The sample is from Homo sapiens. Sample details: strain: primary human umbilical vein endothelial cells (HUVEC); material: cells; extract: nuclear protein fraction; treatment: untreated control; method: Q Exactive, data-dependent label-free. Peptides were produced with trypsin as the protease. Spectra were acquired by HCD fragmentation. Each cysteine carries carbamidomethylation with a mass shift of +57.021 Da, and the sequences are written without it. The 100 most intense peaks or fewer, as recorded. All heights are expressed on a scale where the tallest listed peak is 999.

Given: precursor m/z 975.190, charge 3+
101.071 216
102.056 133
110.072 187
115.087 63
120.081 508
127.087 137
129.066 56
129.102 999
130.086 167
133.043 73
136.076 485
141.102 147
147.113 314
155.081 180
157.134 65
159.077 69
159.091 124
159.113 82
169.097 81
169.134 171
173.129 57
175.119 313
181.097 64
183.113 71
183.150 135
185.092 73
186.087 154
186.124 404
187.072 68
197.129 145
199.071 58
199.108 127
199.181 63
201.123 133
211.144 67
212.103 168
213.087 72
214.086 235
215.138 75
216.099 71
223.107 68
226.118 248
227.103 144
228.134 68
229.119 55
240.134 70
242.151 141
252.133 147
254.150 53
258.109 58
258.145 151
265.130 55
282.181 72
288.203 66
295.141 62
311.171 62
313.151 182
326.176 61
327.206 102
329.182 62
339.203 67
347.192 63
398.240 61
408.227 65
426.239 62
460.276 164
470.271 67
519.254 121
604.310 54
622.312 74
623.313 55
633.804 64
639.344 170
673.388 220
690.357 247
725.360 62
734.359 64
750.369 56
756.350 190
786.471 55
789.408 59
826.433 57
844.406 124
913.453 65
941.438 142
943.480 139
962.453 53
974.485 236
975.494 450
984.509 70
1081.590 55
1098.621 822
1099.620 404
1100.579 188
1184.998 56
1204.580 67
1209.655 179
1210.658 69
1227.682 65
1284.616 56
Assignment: GTGKPGALSGSADGQLSVLQPNTINVLAEK via the M+1 peak
Assignment confidence: 90%
Formula: C125H212N36O44
Taxon: Homo sapiens
Observed mass: 2922.548 Da (M+1 peak)
Order taken from the database: G1-T2, K4-G10, S11-A12, D13-Q15, L16-Q20, P21-T23, N25-V26, A28-E29
Annotated peaks: 147.113 y1 | 347.192 y3 | 460.276 y4 | 673.388 y6 | 786.471 y7 | 1098.621 y10 | 159.077 b2 | 216.099 b3 | 826.433 b10 | 984.509 b12 | 1284.616 b15 | 129.102 y1-H2O | 130.086 y1-NH3 | 258.145 y2-H2O | 329.182 y3-H2O | 1081.590 y10-NH3 | 1209.655 y11-NH3 | 633.804 b15-H2O++ | 734.359 b17-NH3++ | 226.118 internal PGA | 242.151 internal GAL | 295.141 internal PNT-H2O | 313.151 internal PNT | 339.203 internal LQP | 398.240 internal NVLA | 639.344 internal PNTINV | 101.071 imm. Q | 102.056 imm. E | 1099.620 y10 M+1 | 1210.658 y11-NH3 M+1